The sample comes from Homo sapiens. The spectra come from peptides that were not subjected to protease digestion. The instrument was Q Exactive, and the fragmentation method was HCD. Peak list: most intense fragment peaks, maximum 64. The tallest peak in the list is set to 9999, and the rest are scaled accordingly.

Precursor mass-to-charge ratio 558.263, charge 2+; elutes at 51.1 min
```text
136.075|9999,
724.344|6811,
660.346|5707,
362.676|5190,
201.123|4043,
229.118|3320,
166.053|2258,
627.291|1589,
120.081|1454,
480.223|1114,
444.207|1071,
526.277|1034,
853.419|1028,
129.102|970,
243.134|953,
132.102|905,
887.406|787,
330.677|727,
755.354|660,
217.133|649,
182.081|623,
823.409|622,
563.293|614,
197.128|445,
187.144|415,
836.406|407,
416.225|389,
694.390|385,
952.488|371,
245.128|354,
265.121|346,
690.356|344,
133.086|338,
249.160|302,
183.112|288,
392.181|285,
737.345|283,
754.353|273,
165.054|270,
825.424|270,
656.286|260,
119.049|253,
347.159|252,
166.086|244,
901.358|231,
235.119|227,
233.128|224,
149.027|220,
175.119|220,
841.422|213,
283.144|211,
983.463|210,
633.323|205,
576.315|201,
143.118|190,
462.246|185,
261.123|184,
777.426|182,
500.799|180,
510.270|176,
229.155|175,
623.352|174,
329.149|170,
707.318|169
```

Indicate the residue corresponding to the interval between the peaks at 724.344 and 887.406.
Measured gap 163.062 versus residue mass 163.063: a match to tyrosine (Y).

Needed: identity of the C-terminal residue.
That is arginine (R).

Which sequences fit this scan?
  DLYPFGTM[Oxidation]R (prob. 0.99)

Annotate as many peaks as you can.
- imm(F), 120.081
- imm(Y), 136.075
- y1, 175.119
- a2, 201.123
- internal-PF-CO, 217.133
- b2, 229.118
- internal-YP-CO, 233.128
- internal-PF, 245.128
- internal-YP, 261.123
- y6-CH4SO++, 330.677
- y6++, 362.676
- b3, 392.181
- y4-CH4SO, 416.225
- y7++, 444.207
- y4, 480.223
- y5-CH4SO, 563.293
- y5, 627.291
- y6-CH4SO, 660.346
- y6-NH3, 707.318
- y6, 724.344
- y7-CH4SO, 823.409
- y7, 887.406
- y8-NH3, 983.463

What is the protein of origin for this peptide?
Probable ATP-dependent RNA helicase DDX17 (DDX17, Q92841), residues 73 to 81.

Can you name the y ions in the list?
y1, y4, y5, y6 and y7.

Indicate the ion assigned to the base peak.
m/z 136.075 is labelled imm(Y), which refers to the immonium ion of tyrosine.